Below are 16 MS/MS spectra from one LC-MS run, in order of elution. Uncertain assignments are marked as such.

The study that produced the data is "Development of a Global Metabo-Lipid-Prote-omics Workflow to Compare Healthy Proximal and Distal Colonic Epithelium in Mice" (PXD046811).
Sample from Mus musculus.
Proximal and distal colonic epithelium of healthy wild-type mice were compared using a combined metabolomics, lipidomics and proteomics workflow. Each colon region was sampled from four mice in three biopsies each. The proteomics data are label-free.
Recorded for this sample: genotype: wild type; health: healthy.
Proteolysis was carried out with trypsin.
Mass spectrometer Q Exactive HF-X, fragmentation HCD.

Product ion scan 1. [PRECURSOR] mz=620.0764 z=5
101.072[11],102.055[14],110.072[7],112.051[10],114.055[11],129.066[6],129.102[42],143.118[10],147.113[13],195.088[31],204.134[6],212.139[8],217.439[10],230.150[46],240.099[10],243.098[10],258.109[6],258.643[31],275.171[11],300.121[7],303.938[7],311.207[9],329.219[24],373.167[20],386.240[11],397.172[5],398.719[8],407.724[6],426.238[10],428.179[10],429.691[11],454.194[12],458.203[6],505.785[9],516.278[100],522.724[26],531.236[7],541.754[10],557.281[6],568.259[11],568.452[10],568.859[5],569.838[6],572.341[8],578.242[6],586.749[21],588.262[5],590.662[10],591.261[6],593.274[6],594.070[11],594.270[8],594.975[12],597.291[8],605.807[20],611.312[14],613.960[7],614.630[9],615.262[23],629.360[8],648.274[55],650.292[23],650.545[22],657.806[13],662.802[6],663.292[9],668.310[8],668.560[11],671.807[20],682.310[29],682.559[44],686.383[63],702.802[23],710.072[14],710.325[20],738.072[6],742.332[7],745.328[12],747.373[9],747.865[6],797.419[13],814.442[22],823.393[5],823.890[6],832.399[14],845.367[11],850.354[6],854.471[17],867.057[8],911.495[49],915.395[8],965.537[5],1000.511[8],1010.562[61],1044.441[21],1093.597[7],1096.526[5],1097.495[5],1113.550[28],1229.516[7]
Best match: (ac)-AEQGAGGDGHRGGDGATHSDPASDGYKVQEK
Confidence: 30%
Labelled peaks:
mz,ion
147.113,y1
426.238,y7 2+
611.312,y11 2+
597.291,y17 3+
114.055,b1
243.098,b2
428.179,b4
568.259,b12 2+
129.102,y1-H2O
101.072,imm Q
102.055,imm E
110.072,imm H

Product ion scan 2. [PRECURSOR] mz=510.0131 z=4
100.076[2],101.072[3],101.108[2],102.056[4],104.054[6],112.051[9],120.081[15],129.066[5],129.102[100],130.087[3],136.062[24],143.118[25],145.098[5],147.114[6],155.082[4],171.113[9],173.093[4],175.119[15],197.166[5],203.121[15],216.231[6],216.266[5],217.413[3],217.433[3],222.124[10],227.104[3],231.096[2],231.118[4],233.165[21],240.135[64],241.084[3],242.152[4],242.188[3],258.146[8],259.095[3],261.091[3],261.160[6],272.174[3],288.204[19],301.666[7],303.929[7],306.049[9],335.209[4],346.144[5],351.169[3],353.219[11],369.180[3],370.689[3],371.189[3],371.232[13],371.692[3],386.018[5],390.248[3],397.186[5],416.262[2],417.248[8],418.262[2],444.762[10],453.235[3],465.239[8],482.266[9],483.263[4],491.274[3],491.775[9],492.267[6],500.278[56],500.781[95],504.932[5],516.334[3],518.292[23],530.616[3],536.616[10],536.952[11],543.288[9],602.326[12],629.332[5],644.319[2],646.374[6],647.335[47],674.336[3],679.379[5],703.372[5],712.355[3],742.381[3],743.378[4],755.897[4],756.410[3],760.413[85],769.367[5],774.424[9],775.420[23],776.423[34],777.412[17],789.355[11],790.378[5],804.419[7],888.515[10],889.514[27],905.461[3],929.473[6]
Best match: AVEEPPQKEVPETPDSKR as its M+1 isotope
Confidence: 85%
Share of listed intensity explained: 11%
Backbone bonds with an ion: 8 of 17
Source protein: 17S U2 SnRNP complex component HTATSF1 (Htatsf1, Q8BGC0)
Residues: 97-114
Order not shown by the fragments: A1-V2, P6-V10, P11-E12, P14-D15, S16-K17
Labelled peaks:
mz,ion
175.119,y1
390.248,y3
602.326,y5
301.666,y5 2+
703.372,y6
929.473,y8
465.239,y8 2+
755.897,y13 2+
804.419,y14 2+
536.616,y14 3+
171.113,b2
143.118,a2
101.072,imm Q
101.108,imm K
102.056,imm E
536.952,y14 3+ M+1

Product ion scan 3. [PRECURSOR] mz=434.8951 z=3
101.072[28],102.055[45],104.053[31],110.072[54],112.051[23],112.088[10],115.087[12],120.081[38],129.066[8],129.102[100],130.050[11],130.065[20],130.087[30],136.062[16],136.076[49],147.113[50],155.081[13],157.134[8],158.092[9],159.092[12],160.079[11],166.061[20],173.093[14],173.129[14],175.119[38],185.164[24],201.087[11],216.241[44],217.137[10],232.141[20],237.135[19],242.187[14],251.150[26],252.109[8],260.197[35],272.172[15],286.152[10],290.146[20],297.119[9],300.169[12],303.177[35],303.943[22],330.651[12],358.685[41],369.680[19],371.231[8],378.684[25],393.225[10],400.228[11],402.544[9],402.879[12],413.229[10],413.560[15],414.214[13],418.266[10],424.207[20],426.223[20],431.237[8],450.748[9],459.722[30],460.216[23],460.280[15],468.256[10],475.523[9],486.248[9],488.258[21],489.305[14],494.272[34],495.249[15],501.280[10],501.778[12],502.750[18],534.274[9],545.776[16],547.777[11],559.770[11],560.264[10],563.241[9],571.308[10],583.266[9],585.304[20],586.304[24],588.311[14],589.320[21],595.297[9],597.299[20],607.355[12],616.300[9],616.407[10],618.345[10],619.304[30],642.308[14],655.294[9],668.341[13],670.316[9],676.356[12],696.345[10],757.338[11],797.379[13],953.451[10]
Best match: IVHNYSEAEIK
Confidence: 98%
Share of listed intensity explained: 27%
Backbone bonds with an ion: 7 of 10
Order not shown by the fragments: V2-H3, N4-Y5, A8-E9
Labelled peaks:
mz,ion
147.113,y1
260.197,y2
460.280,y4
589.320,y5
676.356,y6
953.451,y8
595.297,y10 2+
129.102,y1-H2O
130.087,y1-NH3
242.187,y2-H2O
371.231,y3-H2O
571.308,y5-H2O
696.345,b6-H2O
185.164,a2
102.055,imm E
110.072,imm H
136.076,imm Y

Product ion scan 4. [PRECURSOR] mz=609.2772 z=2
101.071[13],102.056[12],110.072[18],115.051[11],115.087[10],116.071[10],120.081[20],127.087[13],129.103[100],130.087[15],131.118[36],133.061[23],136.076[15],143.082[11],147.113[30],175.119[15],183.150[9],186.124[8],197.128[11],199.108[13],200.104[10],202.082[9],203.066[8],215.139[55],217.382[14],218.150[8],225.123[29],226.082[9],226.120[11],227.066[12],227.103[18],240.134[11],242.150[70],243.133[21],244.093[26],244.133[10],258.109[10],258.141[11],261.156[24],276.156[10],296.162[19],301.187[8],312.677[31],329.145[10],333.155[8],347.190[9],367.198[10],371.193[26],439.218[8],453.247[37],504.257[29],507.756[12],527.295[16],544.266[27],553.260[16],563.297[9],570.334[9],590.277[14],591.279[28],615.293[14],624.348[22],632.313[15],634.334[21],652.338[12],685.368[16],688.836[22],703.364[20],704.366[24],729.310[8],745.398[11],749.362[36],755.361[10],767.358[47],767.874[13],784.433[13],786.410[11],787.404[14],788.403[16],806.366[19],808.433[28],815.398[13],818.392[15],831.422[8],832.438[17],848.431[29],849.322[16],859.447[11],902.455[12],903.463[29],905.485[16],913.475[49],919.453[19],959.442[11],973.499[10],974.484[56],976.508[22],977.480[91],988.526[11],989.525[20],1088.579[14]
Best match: N(deam)QDNLQGWNK
Confidence: 80%
Other possibilities: NQ(deam)DNLQGWNK [10%]
Source protein: UMP-CMP kinase (Cmpk1, Q9DBP5)
Residues: 97-106
Labelled peaks, assuming the first:
mz,ion
147.113,y1
261.156,y2
504.257,y4
632.313,y5
745.398,y6
859.447,y7
244.093,b2
129.103,y1-H2O
130.087,y1-NH3
244.133,y2-NH3
615.293,y5-NH3
226.082,b2-H2O
227.066,b2-NH3
101.071,imm Q

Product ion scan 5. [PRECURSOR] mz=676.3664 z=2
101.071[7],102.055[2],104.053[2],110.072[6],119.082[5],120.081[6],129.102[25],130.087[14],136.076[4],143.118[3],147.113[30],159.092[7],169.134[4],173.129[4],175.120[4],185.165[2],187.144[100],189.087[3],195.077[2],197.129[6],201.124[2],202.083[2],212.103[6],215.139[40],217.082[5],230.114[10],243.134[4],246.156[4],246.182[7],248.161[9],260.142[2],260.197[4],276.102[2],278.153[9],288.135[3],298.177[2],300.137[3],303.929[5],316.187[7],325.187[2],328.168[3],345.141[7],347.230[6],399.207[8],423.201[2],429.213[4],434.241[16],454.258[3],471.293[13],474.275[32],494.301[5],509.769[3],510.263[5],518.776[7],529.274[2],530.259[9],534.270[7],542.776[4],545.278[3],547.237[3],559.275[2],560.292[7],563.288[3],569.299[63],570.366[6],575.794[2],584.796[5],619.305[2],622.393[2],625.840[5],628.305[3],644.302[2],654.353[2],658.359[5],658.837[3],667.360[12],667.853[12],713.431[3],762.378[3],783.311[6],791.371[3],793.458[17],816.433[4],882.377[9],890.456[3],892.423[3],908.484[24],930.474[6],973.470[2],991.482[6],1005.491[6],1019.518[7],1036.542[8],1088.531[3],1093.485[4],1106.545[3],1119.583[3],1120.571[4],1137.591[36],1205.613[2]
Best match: TITQDGNKFTVK
Confidence: 99%
Share of listed intensity explained: 63%
Backbone bonds with an ion: 10 of 11
Source protein: Fatty acid-binding protein, intestinal (Fabp2, P55050)
Residues: 40-51
Order not shown by the fragments: G6-N7
Labelled peaks:
mz,ion
147.113,y1
246.182,y2
347.230,y3
494.301,y4
622.393,y5
793.458,y7
908.484,y8
1036.542,y9
518.776,y9 2+
1137.591,y10
569.299,y10 2+
625.840,y11 2+
215.139,b2
316.187,b3
559.275,b5
1106.545,b10
1205.613,b11
129.102,y1-H2O
130.087,y1-NH3
1019.518,y9-NH3
509.769,y9-H2O 2+
510.263,y9-NH3 2+
1119.583,y10-H2O
1120.571,y10-NH3
560.292,y10-H2O 2+
197.129,b2-H2O
298.177,b3-H2O
1088.531,b10-H2O
187.144,a2
667.360,precursor-H2O 2+
667.853,precursor-NH3 2+
173.129,int. TV-CO
201.124,int. TV
212.103,int. TQ-H2O
230.114,int. TQ
345.141,int. TQD
101.071,imm Q
120.081,imm F

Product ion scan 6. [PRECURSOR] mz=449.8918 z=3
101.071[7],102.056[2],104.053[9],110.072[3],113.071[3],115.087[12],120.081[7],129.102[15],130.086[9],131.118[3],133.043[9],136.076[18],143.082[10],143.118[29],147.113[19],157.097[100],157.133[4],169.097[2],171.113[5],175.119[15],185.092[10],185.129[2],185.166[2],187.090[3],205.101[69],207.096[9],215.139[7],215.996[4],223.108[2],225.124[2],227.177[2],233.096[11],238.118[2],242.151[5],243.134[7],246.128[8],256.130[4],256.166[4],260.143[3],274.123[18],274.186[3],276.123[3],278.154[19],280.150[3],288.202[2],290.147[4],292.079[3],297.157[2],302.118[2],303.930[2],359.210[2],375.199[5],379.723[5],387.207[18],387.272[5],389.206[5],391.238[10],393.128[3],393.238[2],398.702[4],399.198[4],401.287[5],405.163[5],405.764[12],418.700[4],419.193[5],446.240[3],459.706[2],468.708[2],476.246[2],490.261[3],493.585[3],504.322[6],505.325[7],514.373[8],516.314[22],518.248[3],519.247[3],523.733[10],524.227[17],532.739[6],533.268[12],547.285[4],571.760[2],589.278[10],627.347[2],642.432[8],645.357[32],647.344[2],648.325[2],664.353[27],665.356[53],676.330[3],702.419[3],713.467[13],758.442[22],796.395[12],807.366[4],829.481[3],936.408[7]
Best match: GLIQEMEKEDR
Confidence: 90%
Share of listed intensity explained: 16%
Backbone bonds with an ion: 9 of 10
Source protein: C-C motif chemokine 6 (Ccl6, P27784)
Residues: 22-32
Order not shown by the fragments: G1-L2
Labelled peaks:
mz,ion
175.119,y1
290.147,y2
419.193,y3
547.285,y4
676.330,y5
807.366,y6
936.408,y7
468.708,y7 2+
532.739,y8 2+
589.278,y9 2+
171.113,b2
459.706,y7-H2O 2+
523.733,y8-H2O 2+
524.227,y8-NH3 2+
143.118,a2
101.071,imm Q
102.056,imm E
104.053,imm M

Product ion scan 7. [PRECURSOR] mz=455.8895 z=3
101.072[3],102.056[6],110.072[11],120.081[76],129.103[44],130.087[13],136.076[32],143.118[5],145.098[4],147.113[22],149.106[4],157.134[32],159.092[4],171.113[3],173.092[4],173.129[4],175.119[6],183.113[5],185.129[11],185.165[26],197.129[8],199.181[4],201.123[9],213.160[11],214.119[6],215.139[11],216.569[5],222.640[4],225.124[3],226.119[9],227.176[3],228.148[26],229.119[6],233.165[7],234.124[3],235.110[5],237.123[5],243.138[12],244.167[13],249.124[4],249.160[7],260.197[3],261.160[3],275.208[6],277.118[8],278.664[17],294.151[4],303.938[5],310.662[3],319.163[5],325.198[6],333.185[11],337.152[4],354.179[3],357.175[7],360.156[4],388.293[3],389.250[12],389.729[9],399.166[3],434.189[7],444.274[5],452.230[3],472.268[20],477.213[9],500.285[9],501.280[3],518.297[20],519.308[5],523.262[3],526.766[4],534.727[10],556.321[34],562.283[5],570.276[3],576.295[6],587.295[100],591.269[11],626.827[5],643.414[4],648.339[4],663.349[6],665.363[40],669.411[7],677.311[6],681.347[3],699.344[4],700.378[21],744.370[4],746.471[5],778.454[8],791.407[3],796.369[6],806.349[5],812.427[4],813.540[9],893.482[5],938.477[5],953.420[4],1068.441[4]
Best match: ALLDFEDKN(deam)GDK
Confidence: 99%
Share of listed intensity explained: 27%
Backbone bonds with an ion: 9 of 11
Source protein: Major vault protein (Mvp, Q9EQK5)
Residues: 125-136
Order not shown by the fragments: A1-L2, G10-D11
Labelled peaks:
mz,ion
147.113,y1
319.163,y3
434.189,y4
562.283,y5
677.311,y6
806.349,y7
953.420,y8
477.213,y8 2+
1068.441,y9
534.727,y9 2+
591.269,y10 2+
185.129,b2
129.103,y1-H2O
130.087,y1-NH3
157.134,a2
102.056,imm E
120.081,imm F

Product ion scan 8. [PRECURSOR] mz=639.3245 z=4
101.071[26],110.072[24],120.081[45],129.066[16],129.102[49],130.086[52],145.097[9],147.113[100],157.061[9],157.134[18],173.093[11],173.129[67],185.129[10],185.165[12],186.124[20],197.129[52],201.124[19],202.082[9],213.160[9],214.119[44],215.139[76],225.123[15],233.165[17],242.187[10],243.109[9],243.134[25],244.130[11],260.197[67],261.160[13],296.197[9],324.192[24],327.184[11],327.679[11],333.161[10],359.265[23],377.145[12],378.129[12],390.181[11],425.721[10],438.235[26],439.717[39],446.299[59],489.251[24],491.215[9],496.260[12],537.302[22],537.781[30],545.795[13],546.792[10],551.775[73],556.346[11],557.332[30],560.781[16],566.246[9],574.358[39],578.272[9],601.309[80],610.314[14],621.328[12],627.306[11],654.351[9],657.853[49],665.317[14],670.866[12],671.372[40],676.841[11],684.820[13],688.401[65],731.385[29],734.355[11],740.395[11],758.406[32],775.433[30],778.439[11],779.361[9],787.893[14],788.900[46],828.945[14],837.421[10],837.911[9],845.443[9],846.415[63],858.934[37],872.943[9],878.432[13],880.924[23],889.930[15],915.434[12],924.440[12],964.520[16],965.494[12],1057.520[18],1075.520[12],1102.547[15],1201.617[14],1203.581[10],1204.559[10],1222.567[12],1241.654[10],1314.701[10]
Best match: not identified

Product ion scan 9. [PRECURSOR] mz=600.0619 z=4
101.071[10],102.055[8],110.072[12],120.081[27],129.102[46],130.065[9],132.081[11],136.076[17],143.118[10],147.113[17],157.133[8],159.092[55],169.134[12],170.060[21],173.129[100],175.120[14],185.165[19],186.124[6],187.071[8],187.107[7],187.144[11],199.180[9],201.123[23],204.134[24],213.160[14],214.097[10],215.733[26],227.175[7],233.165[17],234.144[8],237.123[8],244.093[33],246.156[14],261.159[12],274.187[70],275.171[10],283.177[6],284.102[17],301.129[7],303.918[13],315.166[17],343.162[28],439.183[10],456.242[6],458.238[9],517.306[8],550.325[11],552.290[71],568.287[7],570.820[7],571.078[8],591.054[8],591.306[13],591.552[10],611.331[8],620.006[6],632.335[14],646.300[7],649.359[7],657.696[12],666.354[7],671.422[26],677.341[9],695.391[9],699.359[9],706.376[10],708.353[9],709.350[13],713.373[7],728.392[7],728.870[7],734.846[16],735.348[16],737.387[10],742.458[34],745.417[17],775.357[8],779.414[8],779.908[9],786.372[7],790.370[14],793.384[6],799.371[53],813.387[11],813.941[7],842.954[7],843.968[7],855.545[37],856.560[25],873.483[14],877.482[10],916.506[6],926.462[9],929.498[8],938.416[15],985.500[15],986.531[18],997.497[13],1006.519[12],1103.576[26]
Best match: WNTYFKDNEVLLQIDKDVR as its M+1 isotope
Confidence: 95%
Share of listed intensity explained: 25%
Backbone bonds with an ion: 11 of 18
Source protein: TBC1 domain family member 13 (Tbc1d13, Q8R3D1)
Residues: 110-128
Order not shown by the fragments: T3-Y4, K6-V10, K16-D17
Labelled peaks:
mz,ion
175.120,y1
274.187,y2
517.306,y4
632.335,y5
745.417,y6
873.483,y7
550.325,y9 2+
842.954,y14 2+
916.506,y15 2+
611.331,y15 3+
699.359,y17 3+
737.387,y18 3+
301.129,b2
708.353,b17 3+
728.392,y6-NH3
284.102,b2-NH3
938.416,b7-NH3
343.162,int. NEV
456.242,int. NEVL
101.071,imm Q
102.055,imm E
120.081,imm F
136.076,imm Y
159.092,imm W

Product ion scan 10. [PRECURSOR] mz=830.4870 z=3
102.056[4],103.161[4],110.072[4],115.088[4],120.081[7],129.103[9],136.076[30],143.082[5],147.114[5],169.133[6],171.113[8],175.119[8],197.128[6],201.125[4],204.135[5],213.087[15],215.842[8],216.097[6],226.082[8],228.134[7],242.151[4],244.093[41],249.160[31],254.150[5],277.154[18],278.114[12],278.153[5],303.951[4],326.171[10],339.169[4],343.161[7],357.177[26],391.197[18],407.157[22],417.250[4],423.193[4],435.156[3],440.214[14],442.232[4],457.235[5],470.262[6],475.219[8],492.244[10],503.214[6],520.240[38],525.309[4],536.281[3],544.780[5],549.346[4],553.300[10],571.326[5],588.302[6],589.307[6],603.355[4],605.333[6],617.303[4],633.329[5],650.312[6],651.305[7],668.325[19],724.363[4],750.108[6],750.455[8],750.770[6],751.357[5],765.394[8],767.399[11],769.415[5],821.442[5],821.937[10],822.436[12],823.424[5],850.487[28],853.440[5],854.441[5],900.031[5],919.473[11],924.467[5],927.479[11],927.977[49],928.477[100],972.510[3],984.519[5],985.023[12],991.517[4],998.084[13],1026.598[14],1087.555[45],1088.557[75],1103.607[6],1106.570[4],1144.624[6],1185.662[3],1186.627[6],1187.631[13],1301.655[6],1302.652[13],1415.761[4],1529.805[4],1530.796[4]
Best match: VAAPVGPVVPTPTVLPMGAPVPR(me)PR
Confidence: 30%
Labelled peaks:
mz,ion
175.119,y1
850.487,y16 2+
900.031,y17 2+
998.084,y19 2+
1026.598,y20 2+
750.108,y22 3+
171.113,b2
242.151,b3

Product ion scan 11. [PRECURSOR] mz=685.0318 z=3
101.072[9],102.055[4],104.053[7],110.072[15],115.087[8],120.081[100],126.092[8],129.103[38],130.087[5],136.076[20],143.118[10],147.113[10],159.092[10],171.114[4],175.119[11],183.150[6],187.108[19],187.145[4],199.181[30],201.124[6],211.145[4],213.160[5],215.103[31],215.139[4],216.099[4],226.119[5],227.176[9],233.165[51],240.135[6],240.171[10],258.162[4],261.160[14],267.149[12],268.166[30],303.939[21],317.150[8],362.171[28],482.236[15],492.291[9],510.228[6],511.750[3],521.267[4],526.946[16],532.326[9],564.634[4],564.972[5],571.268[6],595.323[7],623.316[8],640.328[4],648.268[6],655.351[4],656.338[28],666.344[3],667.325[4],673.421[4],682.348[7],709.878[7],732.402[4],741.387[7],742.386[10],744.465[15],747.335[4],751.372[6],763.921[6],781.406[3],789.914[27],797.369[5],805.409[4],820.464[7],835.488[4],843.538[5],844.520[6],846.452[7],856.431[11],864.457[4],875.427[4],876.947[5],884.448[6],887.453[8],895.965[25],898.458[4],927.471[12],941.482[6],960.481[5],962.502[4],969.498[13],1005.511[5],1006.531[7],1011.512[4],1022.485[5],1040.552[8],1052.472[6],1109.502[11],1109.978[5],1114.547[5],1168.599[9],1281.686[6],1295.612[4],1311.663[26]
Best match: LFGSVEHLQLANSYGLFR as its M+2 isotope
Confidence: 90%
Share of listed intensity explained: 34%
Backbone bonds with an ion: 12 of 17
Order not shown by the fragments: G3-E6, G15-F17
Labelled peaks:
mz,ion
175.119,y1
492.291,y4
655.351,y5
742.386,y6
856.431,y7
927.471,y8
1040.552,y9
1168.599,y10
1281.686,y11
709.878,y12 2+
895.965,y16 2+
969.498,y17 2+
261.160,b2
1011.512,b9
887.453,y16-NH3 2+
960.481,y17-H2O 2+
233.165,a2
101.072,imm Q
102.055,imm E
110.072,imm H
120.081,imm F
136.076,imm Y

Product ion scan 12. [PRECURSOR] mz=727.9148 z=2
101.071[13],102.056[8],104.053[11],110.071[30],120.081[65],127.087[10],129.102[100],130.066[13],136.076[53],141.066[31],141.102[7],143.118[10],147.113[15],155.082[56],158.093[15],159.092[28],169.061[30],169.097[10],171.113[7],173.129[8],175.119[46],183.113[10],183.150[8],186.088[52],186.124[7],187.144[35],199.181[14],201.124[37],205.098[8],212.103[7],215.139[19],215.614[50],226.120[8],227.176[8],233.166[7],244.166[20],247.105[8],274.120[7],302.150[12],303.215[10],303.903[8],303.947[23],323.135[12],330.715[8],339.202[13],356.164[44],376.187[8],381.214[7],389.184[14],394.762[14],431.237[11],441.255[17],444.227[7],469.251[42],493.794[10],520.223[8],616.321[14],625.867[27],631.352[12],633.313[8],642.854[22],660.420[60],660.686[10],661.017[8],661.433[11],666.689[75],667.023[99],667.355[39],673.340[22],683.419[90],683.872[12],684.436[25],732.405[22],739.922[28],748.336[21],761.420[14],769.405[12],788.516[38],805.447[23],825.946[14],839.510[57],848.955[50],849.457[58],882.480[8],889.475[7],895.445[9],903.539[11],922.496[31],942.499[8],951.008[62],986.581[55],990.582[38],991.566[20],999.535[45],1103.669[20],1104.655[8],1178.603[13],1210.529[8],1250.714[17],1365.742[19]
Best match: C(pyrocam)VLIFGVPSRVPK
Confidence: 70%
Labelled peaks:
mz,ion
147.113,y1
244.166,y2
683.419,y6
839.510,y8
986.581,y9
493.794,y9 2+
356.164,b3
469.251,b4
616.321,b5
673.340,b6
129.102,y1-H2O
441.255,a4
120.081,imm F

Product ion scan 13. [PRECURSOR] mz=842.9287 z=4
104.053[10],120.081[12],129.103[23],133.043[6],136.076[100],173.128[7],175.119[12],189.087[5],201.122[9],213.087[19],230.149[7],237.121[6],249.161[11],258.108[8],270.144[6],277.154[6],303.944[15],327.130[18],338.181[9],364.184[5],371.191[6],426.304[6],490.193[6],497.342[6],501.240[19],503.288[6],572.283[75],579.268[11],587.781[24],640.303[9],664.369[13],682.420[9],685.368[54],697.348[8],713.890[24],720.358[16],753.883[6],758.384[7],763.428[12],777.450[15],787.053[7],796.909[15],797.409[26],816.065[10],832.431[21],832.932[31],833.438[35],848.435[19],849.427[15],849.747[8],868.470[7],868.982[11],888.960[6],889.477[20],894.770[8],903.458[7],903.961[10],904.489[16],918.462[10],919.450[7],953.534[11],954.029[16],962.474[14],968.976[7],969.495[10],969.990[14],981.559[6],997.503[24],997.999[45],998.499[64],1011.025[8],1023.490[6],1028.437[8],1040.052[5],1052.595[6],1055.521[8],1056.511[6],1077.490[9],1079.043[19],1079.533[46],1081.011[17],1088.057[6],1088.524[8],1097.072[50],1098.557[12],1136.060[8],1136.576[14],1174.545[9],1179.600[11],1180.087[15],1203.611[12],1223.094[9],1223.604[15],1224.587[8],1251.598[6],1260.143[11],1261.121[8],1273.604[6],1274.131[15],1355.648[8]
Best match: KLLAAGQLADALSQFHAAVDGDPDNYIAYYR as its M+2 isotope
Confidence: 95%
Share of listed intensity explained: 39%
Backbone bonds with an ion: 17 of 30
Source protein: DnaJ homolog subfamily C member 3 (Dnajc3, Q91YW3)
Residues: 46-76
Order not shown by the fragments: K1-A4, G6-Q7, L8-D10, L12-A17, A18-V19, G21-D22
Labelled peaks:
mz,ion
175.119,y1
338.181,y2
501.240,y3
572.283,y4
685.368,y5
848.435,y6
962.474,y7
1077.490,y8
1174.545,y9
587.781,y9 2+
426.304,b4
497.342,b5
682.420,b7
981.559,b10
1052.595,b11
868.470,b17 2+
953.534,b19 2+
1011.025,b20 2+
1097.072,b22 2+
1260.143,b25 2+
894.770,b26 3+
579.268,y9-NH3 2+
1088.057,b22-H2O 2+
1136.576,b23-H2O 2+
1251.598,b25-NH3 2+
258.108,int. ADA
327.130,int. PDN
371.191,int. LADA
490.193,int. PDNY
120.081,imm F
136.076,imm Y
954.029,b19 2+ M+1

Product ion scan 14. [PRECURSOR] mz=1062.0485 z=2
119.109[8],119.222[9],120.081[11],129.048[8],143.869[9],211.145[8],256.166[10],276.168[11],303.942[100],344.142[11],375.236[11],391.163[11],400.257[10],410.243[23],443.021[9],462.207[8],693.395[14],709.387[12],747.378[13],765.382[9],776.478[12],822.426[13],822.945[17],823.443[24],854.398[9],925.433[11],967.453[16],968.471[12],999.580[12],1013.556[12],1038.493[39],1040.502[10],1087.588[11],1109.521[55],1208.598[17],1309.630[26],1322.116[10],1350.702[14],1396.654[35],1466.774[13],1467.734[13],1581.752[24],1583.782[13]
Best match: ALGSVLNASTVAAAMC(cam)MVVTR as its M+1 isotope
Confidence: 99%
Share of listed intensity explained: 44%
Backbone bonds with an ion: 11 of 20
Source protein: RNA-binding protein Ro60 (RO60, O08848)
Residues: 385-405
Order not shown by the fragments: A1-L6, A14-M15, C16-V18, T20-R21
Labelled peaks:
mz,ion
276.168,y2
375.236,y3
765.382,y6
967.453,y8
1038.493,y9
1109.521,y10
1208.598,y11
1309.630,y12
1396.654,y13
1467.734,y14
1581.752,y15
1013.556,b11
747.378,y6-H2O
410.243,b5-H2O
709.387,b8-NH3

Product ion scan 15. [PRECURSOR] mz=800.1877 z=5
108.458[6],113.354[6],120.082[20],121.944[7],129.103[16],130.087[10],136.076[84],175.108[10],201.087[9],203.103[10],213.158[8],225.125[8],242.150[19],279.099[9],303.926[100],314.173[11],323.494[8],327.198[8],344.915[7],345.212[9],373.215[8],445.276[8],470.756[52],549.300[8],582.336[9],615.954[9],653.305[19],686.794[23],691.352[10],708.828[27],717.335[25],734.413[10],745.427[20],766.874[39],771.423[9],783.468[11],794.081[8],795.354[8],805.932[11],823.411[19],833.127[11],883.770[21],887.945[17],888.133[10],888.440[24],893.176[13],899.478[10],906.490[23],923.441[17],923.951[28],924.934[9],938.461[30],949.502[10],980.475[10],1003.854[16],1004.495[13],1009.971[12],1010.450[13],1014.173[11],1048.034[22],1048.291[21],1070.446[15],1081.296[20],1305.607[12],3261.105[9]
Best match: IQNTGDYYDLYGGEKFATLAELVQYYMEHHGQLK as its M+2 isotope
Confidence: 90%
Share of listed intensity explained: 42%
Backbone bonds with an ion: 12 of 33
Source protein: Tyrosine-protein phosphatase non-receptor type 11 (Ptpn11, P35235)
Residues: 56-89
Order not shown by the fragments: I1-Q2, N3-Y8, L10-Y11, G12-L19, Y25-H29, G31-K34
Labelled peaks:
mz,ion
445.276,y4
582.336,y5
1305.607,y10
653.305,y10 2+
717.335,y11 2+
766.874,y12 2+
823.411,y13 2+
887.945,y14 2+
923.441,y15 2+
883.770,y23 3+
1014.173,y26 3+
242.150,b2
1070.446,b9
129.103,y1-H2O
130.087,y1-NH3
708.828,y11-NH3 2+
225.125,b2-NH3
1009.971,b18-H2O 2+
1010.450,b18-NH3 2+
314.173,int. LAE
120.082,imm F
136.076,imm Y
888.440,y14 2+ M+1

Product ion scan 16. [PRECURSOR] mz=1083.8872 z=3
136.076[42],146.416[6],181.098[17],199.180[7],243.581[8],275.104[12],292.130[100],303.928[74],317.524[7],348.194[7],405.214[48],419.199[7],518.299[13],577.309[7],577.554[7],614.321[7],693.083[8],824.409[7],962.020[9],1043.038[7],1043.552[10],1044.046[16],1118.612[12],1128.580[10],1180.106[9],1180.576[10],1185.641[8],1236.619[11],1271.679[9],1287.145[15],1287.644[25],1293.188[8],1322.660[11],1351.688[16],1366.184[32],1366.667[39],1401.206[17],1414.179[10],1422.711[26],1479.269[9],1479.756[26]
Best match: YQILSATLEDVLTEGHC(cam)LSPVVVESDFVK as its M+1 isotope
Confidence: 90%
Share of listed intensity explained: 49%
Backbone bonds with an ion: 7 of 28
Source protein: Gasdermin-E (Gsdme, Q9Z2D3)
Residues: 51-79
Order not shown by the fragments: Y1-Q2, L8-S19, P20-K29
Labelled peaks:
mz,ion
1118.612,y10
1236.619,y22 2+
1287.145,y23 2+
1322.660,y24 2+
1366.184,y25 2+
1422.711,y26 2+
1479.269,y27 2+
292.130,b2
405.214,b3
518.299,b4
275.104,b2-NH3
136.076,imm Y
1287.644,y23 2+ M+1